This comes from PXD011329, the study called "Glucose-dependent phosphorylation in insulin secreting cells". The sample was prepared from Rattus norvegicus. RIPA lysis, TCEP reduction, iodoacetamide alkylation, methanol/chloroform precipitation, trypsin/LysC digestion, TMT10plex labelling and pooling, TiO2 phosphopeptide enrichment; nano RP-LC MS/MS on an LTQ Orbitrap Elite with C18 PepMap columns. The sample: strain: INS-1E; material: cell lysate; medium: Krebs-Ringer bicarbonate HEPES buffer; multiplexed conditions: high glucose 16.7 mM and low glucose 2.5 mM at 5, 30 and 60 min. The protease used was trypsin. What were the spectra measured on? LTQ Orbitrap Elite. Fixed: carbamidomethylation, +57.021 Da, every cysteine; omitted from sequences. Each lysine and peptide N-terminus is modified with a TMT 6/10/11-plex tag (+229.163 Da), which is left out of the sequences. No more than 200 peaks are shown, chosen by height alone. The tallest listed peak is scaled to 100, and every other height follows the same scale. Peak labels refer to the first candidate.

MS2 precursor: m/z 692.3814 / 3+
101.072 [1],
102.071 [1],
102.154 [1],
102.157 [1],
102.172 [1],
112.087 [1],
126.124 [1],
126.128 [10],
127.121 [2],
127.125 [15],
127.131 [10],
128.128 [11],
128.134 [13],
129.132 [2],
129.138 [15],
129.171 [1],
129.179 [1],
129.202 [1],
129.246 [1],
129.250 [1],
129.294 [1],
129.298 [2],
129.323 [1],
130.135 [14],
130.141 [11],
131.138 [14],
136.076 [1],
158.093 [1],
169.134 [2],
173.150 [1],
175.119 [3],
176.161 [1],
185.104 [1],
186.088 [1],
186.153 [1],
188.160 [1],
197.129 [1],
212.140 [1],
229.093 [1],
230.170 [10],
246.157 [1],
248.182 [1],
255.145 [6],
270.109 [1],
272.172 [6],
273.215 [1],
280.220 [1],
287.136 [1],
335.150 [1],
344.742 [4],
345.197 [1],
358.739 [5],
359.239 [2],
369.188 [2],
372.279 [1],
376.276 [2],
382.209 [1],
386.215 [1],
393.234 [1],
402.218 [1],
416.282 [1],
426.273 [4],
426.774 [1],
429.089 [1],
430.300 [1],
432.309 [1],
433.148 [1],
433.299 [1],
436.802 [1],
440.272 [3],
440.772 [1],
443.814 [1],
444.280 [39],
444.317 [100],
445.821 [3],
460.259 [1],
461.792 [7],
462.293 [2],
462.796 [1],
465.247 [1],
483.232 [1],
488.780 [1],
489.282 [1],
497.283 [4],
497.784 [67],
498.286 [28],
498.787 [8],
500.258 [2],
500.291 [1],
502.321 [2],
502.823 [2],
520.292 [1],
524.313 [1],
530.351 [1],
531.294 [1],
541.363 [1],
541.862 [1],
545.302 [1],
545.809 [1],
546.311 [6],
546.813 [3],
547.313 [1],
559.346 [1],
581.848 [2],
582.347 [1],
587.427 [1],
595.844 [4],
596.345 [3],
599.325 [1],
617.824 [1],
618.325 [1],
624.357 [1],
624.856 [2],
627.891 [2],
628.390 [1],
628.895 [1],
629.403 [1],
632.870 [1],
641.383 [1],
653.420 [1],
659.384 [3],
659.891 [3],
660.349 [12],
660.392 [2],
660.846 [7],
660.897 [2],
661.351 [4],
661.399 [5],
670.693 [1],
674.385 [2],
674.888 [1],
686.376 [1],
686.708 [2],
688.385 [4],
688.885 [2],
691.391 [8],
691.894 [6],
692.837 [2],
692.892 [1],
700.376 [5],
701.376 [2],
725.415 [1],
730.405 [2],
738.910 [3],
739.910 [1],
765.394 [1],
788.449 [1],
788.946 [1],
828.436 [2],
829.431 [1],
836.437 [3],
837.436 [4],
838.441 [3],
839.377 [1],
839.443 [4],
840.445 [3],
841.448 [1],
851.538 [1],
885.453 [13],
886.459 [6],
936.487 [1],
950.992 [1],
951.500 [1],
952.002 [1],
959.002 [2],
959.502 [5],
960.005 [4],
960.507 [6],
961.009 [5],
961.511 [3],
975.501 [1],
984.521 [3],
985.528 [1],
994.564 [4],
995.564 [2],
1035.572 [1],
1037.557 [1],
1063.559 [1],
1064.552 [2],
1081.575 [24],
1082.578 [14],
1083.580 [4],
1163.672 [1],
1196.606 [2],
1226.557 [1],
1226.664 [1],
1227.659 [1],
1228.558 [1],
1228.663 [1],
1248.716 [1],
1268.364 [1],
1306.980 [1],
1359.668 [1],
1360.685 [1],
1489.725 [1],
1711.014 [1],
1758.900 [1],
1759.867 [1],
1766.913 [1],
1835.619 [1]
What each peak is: 175.119 y_1, 272.172 y_2, 386.215 y_3, 500.258 y_4, 599.325 y_5, 700.376 y_6, 828.436 y_7, 885.453 y_8, 984.521 y_9, 1081.575 y_10, 1196.606 y_11, 1359.668 y_12, 587.427 b_1, 358.739 b_2^2, 440.272 b_3^2, 994.564 b_4, 497.784 b_4^2, 546.311 b_5^2, 595.844 b_6^2, 624.357 b_7^2, 688.385 b_8^2, 738.910 b_9^2, 788.449 b_10^2, 158.093 y_1-17, 255.145 y_2-17, 369.188 y_3-17, 483.232 y_4-17, 1063.559 y_10-18, 1064.552 y_10-17, 488.780 b_4-18^2, 851.538 a_3, 686.376 precursor-18^3, 686.708 precursor-17^3, 169.134 PV-28 internal, 186.088 GQ internal, 197.129 PV internal, 229.093 NN internal, 287.136 GQT internal, 382.209 PVGQ internal, 101.072 imm Q, 112.087 imm R-17, 136.076 imm Y, 230.170 tag ion, 126.124 reporter, 126.128 reporter, 127.121 reporter, 127.125 reporter, 127.131 reporter, 128.128 reporter, 128.134 reporter, 129.132 reporter, 129.138 reporter, 130.135 reporter, 130.141 reporter, 131.138 reporter, 359.239 b_2^2 M+1, 440.772 b_3^2 M+1, 489.282 b_4-18^2 M+1, 498.286 b_4^2 M+1, 498.787 b_4^2 M+2, 546.813 b_5^2 M+1, 547.313 b_5^2 M+2, 596.345 b_6^2 M+1, 624.856 b_7^2 M+1, 688.885 b_8^2 M+1, 701.376 y_6 M+1, 788.946 b_10^2 M+1, 886.459 y_8 M+1, 985.528 y_9 M+1, 995.564 b_4 M+1, 1082.578 y_10 M+1, 1083.580 y_10 M+2
ID: KEYDPVGQTVNNPR
Confidence: 99%
Other possibilities: n/a
Modified residues: only the fixed ones
Molecular formula: C85[13C]8H149N23[15N]2O28
Monoisotopic mass: 2074.1213 Da
Bond coverage: 13 of 13
Protein: Exportin-2 (Cse1l, A0ABK0L107)
Order taken from the database: none